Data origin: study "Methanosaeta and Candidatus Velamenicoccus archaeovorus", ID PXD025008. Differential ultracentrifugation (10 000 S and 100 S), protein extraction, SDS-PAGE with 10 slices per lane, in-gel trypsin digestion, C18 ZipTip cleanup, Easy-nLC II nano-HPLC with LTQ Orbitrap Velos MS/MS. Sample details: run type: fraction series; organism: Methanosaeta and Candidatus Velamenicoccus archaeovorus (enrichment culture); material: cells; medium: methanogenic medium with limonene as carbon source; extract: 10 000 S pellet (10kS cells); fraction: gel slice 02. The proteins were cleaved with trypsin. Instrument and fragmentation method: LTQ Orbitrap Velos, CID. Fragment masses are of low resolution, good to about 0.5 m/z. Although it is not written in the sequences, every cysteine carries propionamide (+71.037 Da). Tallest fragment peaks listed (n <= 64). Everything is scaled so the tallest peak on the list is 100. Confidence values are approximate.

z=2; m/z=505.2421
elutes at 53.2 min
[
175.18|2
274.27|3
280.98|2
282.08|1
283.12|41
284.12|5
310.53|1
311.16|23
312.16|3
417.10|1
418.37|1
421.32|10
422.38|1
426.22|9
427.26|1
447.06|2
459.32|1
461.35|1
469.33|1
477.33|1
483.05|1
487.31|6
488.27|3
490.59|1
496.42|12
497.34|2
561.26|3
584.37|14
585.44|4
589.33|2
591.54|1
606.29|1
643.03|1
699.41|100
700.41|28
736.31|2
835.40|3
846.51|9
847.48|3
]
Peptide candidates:
  YFDYFVR - very strong, 99%
Theoretical neutral mass: 1008.4705 Da
Explained intensity: 88%
Measured neutral mass: 1008.470 Da
Stretches of unproven order: none
Labelled peaks: 175.18: y1 | 274.27: y2 | 283.12: a2 | 311.16: b2 | 421.32: y3 | 422.38: y3 13C | 426.22: b3 | 427.26: b3 13C | 496.42: precursor-H2O 2+ | 561.26: a4 | 584.37: y4 | 585.44: y4 13C | 589.33: b4 | 699.41: y5 | 700.41: y5 13C | 736.31: b5 | 835.40: b6 | 846.51: y6 | 847.48: y6 13C